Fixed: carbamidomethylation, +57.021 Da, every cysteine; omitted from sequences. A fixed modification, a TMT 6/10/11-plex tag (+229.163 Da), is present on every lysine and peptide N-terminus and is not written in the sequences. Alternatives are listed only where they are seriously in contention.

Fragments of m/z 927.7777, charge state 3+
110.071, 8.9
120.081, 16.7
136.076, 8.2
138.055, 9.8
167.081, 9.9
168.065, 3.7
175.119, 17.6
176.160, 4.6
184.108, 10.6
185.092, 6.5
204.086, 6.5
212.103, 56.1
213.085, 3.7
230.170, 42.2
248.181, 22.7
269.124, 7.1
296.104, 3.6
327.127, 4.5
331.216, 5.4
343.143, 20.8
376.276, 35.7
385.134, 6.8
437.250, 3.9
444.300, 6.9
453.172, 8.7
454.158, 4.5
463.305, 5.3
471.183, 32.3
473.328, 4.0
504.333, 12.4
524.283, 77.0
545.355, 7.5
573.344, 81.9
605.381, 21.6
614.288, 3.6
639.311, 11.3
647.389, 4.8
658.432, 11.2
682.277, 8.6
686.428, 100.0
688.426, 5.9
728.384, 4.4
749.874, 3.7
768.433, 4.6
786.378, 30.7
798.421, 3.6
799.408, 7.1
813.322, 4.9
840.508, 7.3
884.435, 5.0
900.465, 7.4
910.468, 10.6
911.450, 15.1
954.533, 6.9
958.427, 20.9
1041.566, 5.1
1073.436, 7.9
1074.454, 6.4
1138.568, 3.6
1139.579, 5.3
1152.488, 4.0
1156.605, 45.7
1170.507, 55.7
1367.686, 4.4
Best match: TLEIPGNSDPNMIPDGDFN[Deamidated]SYVR (99%)
Modifications: deamidation on N19; Matched intensity: 71%; Cleavages seen: 15 of 22; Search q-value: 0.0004
Fragment assignments:
mz,ion
175.12,y1
437.25,y3
524.28,y4
639.31,y5
786.38,y6
958.43,y8
1170.51,y10
331.22,b1
444.30,b2
573.34,b3
686.43,b4
840.51,b6
1041.57,b8
1156.61,b9
1367.69,b11
1152.49,y10-H2O
1139.58,b9-NH3
545.36,a3
658.43,a4
184.11,internal PN-CO
212.10,internal PN
269.12,internal PGN
343.14,internal PNM
385.13,internal PDGD
471.18,internal PGNSD
120.08,imm F
136.08,imm Y
230.17,tag ion

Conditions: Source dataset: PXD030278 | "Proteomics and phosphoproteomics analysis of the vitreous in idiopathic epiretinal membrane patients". Sample from Homo sapiens. The enzyme used for digestion was trypsin. Acquisition details: instrument Orbitrap Exploris 480, fragmentation HCD.